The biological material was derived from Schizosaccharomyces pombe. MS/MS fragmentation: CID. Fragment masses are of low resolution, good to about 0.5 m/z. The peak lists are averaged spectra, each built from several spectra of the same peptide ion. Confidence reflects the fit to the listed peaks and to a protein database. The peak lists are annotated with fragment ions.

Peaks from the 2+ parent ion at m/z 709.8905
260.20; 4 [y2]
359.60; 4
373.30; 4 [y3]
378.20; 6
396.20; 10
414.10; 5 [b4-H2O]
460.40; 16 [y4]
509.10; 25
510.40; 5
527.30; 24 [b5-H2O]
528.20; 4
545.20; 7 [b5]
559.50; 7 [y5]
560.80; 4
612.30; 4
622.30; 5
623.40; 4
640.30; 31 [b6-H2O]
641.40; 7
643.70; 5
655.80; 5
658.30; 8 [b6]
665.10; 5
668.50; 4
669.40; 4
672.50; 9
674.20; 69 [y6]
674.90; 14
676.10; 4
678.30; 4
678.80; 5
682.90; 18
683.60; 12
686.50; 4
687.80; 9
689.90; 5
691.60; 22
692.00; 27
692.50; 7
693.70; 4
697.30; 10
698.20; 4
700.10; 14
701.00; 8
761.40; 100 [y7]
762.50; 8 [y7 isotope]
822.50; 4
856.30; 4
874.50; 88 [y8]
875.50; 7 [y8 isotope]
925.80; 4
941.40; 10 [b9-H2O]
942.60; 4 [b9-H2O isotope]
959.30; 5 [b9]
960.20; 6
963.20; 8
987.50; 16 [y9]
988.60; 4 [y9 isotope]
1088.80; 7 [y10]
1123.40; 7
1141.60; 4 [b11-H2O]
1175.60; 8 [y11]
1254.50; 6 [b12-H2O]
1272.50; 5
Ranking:
1) ENSTLISDVSILK (prob. 99%)
Modified residues: none
Molecular formula: C61H107N15O23
Matched intensity: 58%
Bonds covered: 10 of 12
Species: Schizosaccharomyces pombe
Order not shown by the fragments: E1-N2, L12-K13